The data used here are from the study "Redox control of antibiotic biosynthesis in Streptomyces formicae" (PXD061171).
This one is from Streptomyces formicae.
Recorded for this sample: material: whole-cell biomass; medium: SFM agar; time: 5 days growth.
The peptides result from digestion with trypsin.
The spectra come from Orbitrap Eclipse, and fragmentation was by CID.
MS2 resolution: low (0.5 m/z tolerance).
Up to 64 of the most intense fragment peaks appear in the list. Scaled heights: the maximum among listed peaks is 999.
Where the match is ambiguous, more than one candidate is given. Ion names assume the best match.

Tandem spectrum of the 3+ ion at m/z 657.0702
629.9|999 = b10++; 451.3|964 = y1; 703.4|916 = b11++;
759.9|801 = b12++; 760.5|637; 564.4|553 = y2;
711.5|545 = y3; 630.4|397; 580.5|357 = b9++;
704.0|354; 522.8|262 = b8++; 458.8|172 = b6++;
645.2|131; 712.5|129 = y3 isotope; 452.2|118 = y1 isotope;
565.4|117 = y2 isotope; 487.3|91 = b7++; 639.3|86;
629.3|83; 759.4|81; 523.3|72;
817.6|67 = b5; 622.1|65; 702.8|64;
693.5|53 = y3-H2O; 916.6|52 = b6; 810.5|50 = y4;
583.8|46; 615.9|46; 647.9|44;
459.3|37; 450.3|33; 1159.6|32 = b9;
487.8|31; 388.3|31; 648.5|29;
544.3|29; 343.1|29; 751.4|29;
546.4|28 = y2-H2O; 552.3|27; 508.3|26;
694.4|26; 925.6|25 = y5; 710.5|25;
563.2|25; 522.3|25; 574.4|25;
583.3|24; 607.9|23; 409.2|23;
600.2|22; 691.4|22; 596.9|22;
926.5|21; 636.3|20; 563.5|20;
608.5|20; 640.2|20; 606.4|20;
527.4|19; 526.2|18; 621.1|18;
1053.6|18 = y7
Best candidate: [TMTpro]-TLNALVGADVFIK[TMTpro] - 99%
Mods: a TMTpro tag on the N-terminus and a TMTpro tag on K13
Chemical formula: C79[13C]14H155N17[15N]4O24
Theoretical neutral mass: 1968.1905 Da
Error: -0.9 ppm
Backbone bonds with an ion: 8 of 12
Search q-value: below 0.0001
Protein's organism: Streptomyces formicae